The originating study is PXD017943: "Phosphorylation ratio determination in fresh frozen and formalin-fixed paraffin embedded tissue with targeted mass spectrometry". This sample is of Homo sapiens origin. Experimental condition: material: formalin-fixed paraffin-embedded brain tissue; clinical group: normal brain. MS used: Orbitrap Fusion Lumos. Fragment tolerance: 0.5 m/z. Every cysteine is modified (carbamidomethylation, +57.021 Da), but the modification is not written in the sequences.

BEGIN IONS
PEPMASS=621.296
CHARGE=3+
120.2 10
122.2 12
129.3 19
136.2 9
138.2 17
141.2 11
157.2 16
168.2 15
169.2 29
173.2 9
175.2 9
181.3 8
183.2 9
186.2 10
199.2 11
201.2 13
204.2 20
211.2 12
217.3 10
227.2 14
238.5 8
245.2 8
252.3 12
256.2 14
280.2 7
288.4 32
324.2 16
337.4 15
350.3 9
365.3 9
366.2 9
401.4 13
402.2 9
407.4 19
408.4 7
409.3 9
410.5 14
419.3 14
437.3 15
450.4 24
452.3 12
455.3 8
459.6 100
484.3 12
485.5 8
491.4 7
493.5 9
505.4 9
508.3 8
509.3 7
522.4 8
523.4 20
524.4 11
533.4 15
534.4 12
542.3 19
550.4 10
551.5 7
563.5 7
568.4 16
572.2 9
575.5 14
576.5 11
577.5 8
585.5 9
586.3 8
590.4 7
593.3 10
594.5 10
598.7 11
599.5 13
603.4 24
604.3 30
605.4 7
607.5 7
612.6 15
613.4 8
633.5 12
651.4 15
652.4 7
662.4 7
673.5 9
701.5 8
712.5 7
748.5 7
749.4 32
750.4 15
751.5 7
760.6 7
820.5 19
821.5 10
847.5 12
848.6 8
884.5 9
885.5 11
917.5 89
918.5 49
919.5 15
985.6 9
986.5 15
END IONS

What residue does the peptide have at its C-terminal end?
Residue: arginine (R).

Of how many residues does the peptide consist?
Residue count: 16.

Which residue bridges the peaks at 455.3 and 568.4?
The spacing comes out at 113.1. That corresponds to leucine or isoleucine (L/I), residue mass 113.1.

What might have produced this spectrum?
EDPLLT(ph)PVPASENPFR
Est. probability: 99%

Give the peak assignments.
imm F at 120.2 | y1-H2O at 157.2 | y1 at 175.2 | b2-H2O at 227.2 | b2 at 245.2 | b3-H2O at 324.2 | y3-H2O at 401.4 | y3 at 419.3 | b4-H2O at 437.3 | b4 at 455.3 | y8²⁺ at 459.6 | y4 at 533.4 | b5-H2O at 550.4 | b5 at 568.4 | b6-H3PO4 at 651.4 | b6-H3PO4+i at 652.4 | y5 at 662.4 | b13-H3PO4²⁺ at 673.5 | b7-H3PO4 at 748.5 | y6 or b6 at 749.4 | y14-H3PO4²⁺ at 760.6 | y7 at 820.5 | y7+i at 821.5 | b8-H3PO4 at 847.5 | b8-H3PO4+i at 848.6 | y8 at 917.5 | y8+i at 918.5

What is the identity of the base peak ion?
Peak m/z 459.6 -> y8²⁺: the last 8 residues (PASENPFR), charge 2+.

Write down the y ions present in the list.
y1, y3, y4, y5, y7 and y8.